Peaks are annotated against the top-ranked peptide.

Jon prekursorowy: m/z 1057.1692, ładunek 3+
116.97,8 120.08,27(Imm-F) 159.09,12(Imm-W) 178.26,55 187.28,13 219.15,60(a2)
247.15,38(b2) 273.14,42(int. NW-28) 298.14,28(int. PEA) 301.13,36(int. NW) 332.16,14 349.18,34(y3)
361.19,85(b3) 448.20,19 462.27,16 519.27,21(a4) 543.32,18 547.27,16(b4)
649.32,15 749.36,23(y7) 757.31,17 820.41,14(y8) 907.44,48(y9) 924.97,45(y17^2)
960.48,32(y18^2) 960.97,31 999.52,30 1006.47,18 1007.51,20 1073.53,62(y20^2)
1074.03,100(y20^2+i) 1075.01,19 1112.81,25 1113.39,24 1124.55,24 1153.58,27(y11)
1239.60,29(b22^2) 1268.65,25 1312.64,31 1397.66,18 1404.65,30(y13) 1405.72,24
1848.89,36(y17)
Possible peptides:
* FVNWFNDTPEAPFSLHNFVSAGTELSDK 0.90
Molecular formula: C146H205N35O45; Backbone bonds with an ion: 13 of 27; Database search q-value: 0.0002; Residues whose order the peaks leave open: F1-V2, F5-T8, P9-E10, P12-L15, H16-N17, F18-V19, T23-L25, S26-K28

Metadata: Sample details: organism: Saccharomyces cerevisiae. Protein cleavage by trypsin. Fragmentation = HCD.